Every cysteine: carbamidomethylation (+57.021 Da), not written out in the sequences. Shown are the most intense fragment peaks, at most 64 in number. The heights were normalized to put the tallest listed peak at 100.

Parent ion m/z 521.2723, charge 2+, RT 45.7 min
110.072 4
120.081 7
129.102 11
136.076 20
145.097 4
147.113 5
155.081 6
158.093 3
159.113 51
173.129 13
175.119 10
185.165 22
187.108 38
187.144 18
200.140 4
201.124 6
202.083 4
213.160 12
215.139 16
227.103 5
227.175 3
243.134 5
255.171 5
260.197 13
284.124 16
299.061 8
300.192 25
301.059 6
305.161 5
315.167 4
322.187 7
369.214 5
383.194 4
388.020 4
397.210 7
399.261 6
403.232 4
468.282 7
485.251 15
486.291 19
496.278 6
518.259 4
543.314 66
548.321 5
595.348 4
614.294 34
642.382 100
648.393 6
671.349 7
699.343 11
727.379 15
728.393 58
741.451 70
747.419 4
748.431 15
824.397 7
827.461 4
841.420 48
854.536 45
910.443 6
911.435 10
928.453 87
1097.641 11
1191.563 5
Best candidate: ISNLEYFR
Confidence: almost certain, 99%
Formula: C48H72N12O14
Calculated monoisotopic mass: 1040.5291 Da
Mass error: +0.9 ppm
Share of listed intensity explained: 28%
Bonds covered: 7 of 7
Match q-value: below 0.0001
Measured neutral mass: 1040.530 Da
Residues the ladder does not order: none
Peak assignments: 175.12 (y1 +R), 322.19 (y2 +F), 485.25 (y3 +Y), 614.29 (y4 +E), 727.38 (y5 +L), 841.42 (y6 +N), 928.45 (y7 +S), 201.12 (b2 +IS), 315.17 (b3 +N), 158.09 (y1-NH3), 305.16 (y2-NH3), 824.40 (y6-NH3), 910.44 (y7-H2O), 911.44 (y7-NH3), 173.13 (a2), 120.08 (imm F), 136.08 (imm Y)
Apparently also in the isolation window: SVIVVGPELK, charge 2, m/z 520.82; its peaks: 147.11 (y1), 187.11 (b2), 260.20 (y2), 300.19 (b3), 399.26 (b4), 486.29 (y4), 543.31 (y5), 642.38 (y6), 741.45 (y7), 854.54 (y8)

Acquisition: Proteins were cut into peptides with trypsin. Data were collected on Q Exactive.